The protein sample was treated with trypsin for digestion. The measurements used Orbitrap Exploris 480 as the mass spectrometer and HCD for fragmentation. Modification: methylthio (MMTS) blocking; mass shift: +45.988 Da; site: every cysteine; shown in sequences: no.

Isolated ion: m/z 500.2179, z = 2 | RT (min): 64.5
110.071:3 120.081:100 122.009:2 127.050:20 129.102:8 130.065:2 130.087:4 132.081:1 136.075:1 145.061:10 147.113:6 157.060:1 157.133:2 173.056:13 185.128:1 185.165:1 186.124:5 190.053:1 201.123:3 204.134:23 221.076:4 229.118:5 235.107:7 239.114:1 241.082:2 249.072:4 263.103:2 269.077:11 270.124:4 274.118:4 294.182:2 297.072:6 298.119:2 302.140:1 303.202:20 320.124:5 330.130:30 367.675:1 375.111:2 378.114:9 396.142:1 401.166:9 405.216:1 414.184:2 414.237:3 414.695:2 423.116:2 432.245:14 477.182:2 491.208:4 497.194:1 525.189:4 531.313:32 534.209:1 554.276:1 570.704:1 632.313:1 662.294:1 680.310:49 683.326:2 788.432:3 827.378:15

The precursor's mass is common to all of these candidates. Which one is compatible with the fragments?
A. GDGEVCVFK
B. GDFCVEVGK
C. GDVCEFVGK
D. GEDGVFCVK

GDFCVEVGK, option B. Matches (b and y ions) = 4 for A, 9 for B, 5 for C and 1 for D.

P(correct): 99%
Explained peaks:
m/z 120.081: F immonium
m/z 129.102: y1-18
m/z 130.087: y1-17
m/z 145.061: a2
m/z 147.113: y1
m/z 173.056: b2
m/z 186.124: y2-18
m/z 201.123: int. VE-28
m/z 204.134: y2
m/z 221.076: int. CV-28
m/z 229.118: int. VE
m/z 235.107: int. DF-28
m/z 249.072: int. CV
m/z 263.103: int. DF
m/z 269.077: int. FC-28
m/z 297.072: int. FC
m/z 303.202: y3
m/z 320.124: b3
m/z 378.114: int. CVE
m/z 396.142: int. FCV
m/z 414.237: y4-18
m/z 432.245: y4
m/z 477.182: int. CVEV
m/z 491.208: parent-18^2+
m/z 531.313: y5
m/z 662.294: y6-18
m/z 680.310: y6
m/z 827.378: y7